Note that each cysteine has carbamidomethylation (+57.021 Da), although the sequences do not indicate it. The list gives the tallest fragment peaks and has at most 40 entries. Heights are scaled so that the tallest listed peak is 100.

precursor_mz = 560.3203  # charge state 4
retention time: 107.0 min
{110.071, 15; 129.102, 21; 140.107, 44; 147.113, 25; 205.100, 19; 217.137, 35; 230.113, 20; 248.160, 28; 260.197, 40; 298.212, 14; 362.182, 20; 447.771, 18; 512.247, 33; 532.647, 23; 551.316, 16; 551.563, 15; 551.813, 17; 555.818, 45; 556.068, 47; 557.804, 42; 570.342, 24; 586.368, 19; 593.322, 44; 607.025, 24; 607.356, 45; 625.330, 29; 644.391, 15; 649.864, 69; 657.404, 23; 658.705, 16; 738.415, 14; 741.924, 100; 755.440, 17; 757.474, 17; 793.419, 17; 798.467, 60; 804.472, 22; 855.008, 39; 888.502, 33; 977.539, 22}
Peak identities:
110.071  H immonium
129.102  y1-H2O
147.113  y1
230.113  b2
248.160  y2
298.212  internal-LK[Propionyl]
512.247  b5-H2O
532.647  y12^3
555.818  parent-H2O^4
556.068  parent-NH3^4
557.804  y8^2
570.342  y13^3
593.322  y9^2
625.330  b6-H2O
649.864  y10^2
738.415  b7-H2O
741.924  y11^2
793.419  y6
798.467  y12^2
855.008  y13^2
977.539  y7
Best candidate: QTATQLLK[Propionyl]LAHK[Propionyl]YRPETK (confidence 90%)
Chemical formula: C101H168N28O29
Matched intensity: 62%
Source protein: Large ribosomal subunit protein eL8 (RPL7A, P62424)
Position in protein: 90-107
Organism: Homo sapiens
Precursor neutral mass: 2237.252 Da
Residues the ladder does not order: Q1-T2, A3-Q5, Y13-E16

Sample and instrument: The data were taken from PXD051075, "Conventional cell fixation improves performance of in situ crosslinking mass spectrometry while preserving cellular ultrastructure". Species listed for the study: Escherichia coli and Homo sapiens. Live, formaldehyde-fixed or fixed+permeabilized A549 cells labeled with 1 mM NHS ester for 30 min, Tris-quenched, formaldehyde reversed by boiling, SP3 cleanup, trypsin digest, C18 ZipTip; nanoLC C18 50 cm, Orbitrap Eclipse DDA stepped HCD. Digested with trypsin. Fragment spectra were generated by HCD and measured on Orbitrap Eclipse.